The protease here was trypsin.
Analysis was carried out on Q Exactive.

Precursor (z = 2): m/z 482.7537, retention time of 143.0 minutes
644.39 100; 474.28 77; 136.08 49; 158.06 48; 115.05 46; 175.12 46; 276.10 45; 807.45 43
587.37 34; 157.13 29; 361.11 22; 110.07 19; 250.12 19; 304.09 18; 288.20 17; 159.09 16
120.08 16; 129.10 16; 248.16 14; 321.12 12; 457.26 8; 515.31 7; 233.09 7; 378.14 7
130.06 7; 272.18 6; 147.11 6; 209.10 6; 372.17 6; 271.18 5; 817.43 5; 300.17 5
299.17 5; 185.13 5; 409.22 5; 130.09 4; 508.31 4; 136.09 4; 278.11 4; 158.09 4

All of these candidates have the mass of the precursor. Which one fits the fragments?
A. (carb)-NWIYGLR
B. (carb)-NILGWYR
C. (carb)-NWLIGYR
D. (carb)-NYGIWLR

The answer is D. A count of matched b and y ions gives 4 for A, 3 for B, 3 for C and 9 for D.

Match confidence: high
Peaks accounted for: 130.06: a1, 136.08: immonium Y, 158.06: b1, 158.09: y1-NH3, 159.09: immonium W, 175.12: y1, 271.18: y2-NH3, 288.20: y2, 300.17: int IW, 304.09: b2-NH3, 321.12: b2, 361.11: b3-NH3, 378.14: b3, 457.26: y3-NH3, 474.28: y3, 587.37: y4, 644.39: y5, 807.45: y6